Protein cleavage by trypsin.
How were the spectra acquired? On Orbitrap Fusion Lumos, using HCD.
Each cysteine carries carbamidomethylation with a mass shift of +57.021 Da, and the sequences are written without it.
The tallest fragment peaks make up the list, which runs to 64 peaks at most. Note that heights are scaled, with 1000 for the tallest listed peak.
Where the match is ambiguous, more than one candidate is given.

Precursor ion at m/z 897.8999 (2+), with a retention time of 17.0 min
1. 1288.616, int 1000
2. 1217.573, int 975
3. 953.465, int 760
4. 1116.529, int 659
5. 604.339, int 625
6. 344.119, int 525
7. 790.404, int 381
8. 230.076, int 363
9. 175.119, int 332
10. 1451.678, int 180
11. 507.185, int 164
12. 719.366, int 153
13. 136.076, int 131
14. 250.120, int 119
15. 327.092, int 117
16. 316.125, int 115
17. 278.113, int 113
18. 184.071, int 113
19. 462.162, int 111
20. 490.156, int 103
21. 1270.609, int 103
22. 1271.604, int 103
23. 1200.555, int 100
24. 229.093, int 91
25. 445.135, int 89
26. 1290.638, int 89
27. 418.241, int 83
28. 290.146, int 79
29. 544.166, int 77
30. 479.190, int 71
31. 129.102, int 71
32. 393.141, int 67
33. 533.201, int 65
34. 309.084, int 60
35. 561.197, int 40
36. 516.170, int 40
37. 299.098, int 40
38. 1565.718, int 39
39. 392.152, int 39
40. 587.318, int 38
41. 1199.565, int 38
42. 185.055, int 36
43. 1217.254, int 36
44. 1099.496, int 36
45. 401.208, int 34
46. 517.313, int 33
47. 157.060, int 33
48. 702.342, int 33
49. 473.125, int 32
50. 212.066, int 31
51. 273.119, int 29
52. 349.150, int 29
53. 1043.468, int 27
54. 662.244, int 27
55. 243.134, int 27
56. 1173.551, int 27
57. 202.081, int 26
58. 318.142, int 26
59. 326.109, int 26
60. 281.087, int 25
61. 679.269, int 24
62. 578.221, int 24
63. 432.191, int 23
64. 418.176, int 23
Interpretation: (+27.99)-SNNYATYYADSVKDR (possible, 55%) / S(+27.99)NNYATYYADSVKDR (unlikely, 25%) / other (unlikely, 20%)
Observed mass: 1793.785 Da
Ion assignments for the leading candidate: 136.076 is Y immonium, 175.119 is y1, 202.081 is a2, 212.066 is b2-H2O, 229.093 is int NN, 230.076 is b2, 250.120 is int NY-CO, 273.119 is y2-NH3, 278.113 is int NY, 290.146 is y2, 316.125 is a3, 326.109 is b3-H2O, 327.092 is b3-NH3, 344.119 is b3, 349.150 is int NYA, 418.241 is y3, 479.190 is a4, 490.156 is b4-NH3, 507.185 is b4, 517.313 is y4, 561.197 is b5-NH3, 578.221 is b5, 587.318 is y5-NH3, 604.339 is y5, 662.244 is b6-NH3, 679.269 is b6, 702.342 is y6-NH3, 719.366 is y6, 790.404 is y7, 953.465 is y8, 1099.496 is y9-NH3, 1116.529 is y9, 1199.565 is y10-H2O, 1200.555 is y10-NH3, 1217.573 is y10, 1270.609 is y11-H2O, 1271.604 is y11-H2O 13C, 1288.616 is y11, 1451.678 is y12, 1565.718 is y13